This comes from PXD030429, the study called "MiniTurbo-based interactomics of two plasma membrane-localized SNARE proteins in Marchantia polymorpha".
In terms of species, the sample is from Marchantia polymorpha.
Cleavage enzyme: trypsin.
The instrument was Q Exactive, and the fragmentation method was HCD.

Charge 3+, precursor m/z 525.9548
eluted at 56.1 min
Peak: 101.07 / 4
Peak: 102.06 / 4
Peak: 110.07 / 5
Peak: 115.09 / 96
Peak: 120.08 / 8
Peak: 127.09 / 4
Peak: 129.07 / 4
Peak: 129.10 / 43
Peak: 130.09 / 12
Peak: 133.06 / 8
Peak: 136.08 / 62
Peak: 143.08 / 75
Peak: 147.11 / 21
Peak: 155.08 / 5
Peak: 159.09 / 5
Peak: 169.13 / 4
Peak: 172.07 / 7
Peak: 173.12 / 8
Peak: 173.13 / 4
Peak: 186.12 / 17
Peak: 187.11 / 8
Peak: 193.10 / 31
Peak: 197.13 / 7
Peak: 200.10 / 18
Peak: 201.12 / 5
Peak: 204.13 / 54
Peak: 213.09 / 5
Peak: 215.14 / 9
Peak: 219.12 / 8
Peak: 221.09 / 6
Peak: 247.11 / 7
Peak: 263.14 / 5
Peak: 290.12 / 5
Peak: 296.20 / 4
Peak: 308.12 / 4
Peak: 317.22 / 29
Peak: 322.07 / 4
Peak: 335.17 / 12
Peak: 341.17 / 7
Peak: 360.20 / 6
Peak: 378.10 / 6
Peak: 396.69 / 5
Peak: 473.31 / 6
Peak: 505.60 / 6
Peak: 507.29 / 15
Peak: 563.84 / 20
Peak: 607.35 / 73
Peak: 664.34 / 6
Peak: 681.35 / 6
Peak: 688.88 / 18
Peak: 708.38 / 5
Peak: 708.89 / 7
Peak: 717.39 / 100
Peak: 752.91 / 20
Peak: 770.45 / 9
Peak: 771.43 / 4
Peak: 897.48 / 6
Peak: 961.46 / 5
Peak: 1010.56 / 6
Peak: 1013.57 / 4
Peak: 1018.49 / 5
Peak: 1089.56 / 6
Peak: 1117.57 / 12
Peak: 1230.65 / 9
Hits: {"AAGYSLSRPAEGVLGK": 0.99}
PTMs: none; Formula: C69H114N20O22; Monoisotopic mass: 1574.8417 Da; Precursor mass error: +0.6 ppm; Backbone bonds with an ion: 11 of 15; Observed mass: 1574.843 Da; Order not shown by the fragments: S7-R8, P9-E11, G12-V13
Peak annotations:
101.07,AG-CO internal
102.06,imm. E
115.09,a2
129.07,AG internal
129.10,y1-H2O
130.09,y1-NH3
136.08,imm. Y
143.08,b2
147.11,y1
173.13,SL-CO internal
186.12,y2-H2O
187.11,y2-NH3
193.10,GY-CO internal
200.10,b3
201.12,SL internal
204.13,y2
221.09,GY internal
290.12,GYS-H2O internal
308.12,GYS internal
317.22,y3
473.31,y5
507.29,y10++
563.84,y11++
607.35,y12++
688.88,y13++
708.38,y14-H2O++
708.89,y14-NH3++
717.39,y14++
752.91,y15++
770.45,y8
1013.57,y10